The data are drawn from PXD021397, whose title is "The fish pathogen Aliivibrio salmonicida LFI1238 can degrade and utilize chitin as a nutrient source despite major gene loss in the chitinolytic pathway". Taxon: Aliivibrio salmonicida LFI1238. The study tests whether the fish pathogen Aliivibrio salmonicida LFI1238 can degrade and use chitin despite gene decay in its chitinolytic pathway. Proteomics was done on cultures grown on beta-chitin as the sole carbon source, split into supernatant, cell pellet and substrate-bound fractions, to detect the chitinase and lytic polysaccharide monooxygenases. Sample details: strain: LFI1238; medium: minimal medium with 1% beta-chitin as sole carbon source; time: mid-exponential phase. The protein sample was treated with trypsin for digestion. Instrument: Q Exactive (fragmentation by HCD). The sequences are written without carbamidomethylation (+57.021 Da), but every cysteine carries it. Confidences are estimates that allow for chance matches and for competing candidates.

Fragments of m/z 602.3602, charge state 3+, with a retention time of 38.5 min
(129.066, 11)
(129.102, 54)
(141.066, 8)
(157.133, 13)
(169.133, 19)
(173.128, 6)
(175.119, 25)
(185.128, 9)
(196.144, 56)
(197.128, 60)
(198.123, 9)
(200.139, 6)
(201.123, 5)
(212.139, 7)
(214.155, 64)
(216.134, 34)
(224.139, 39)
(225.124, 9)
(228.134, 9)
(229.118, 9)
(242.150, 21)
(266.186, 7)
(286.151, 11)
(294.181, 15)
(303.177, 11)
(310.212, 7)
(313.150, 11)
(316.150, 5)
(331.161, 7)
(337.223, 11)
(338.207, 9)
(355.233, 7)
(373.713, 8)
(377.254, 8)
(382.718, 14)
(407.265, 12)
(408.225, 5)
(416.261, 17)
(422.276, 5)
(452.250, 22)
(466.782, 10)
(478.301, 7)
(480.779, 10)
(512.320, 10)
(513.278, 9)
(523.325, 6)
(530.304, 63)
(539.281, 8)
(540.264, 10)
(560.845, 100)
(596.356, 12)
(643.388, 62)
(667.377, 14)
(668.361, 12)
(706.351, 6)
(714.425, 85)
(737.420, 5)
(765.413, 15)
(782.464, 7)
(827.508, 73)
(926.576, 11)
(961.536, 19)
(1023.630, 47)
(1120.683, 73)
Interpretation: QLLDSKPPVLALNIQR
Reliability: confident
Next best: none found
PTMs: none | Monoisotopic mass: 1804.0571 Da | Protein match: peptidase Do (VSAL_I2667, B6ELY8) | Location: 430-445 | Protein's organism: Aliivibrio salmonicida | Precursor neutral mass: 1804.059 Da | Order taken from the database: Q1-L2, D4-K6
Peak assignments: int LA-CO 157.133, int PV-CO 169.133, y1 175.119, int LA 185.128, int PV 197.128, int SK-H2O 198.123, int LN-CO 200.139, int LD-CO 201.123, a2 214.155, int SK 216.134, b2-H2O 224.139, b2-NH3 225.124, int LN 228.134, int LD 229.118, b2 242.150, y2-NH3 286.151, int PPV 294.181, y2 303.177, int PVL 310.212, int DSK-H2O 313.150, int LDS 316.150, int DSK 331.161, b3-H2O 337.223, b3-NH3 338.207, b3 355.233, b7-H2O++ 382.718, int PPVL 407.265, y3 416.261, int KPPV 422.276, b4-H2O 452.250, int PPVLA 478.301, b9-H2O++ 480.779, y9++ 512.320, y4-NH3 513.278, y4 530.304, b5-H2O 539.281, b5-NH3 540.264, y10++ 560.845, precursor-H2O+++ 596.356, y5 643.388, b6-H2O 667.377, b6-NH3 668.361, y6 714.425, b7-NH3 765.413, y14++ 782.464, y7 827.508, y8 926.576, b9-NH3 961.536, y9 1023.630, y10 1120.683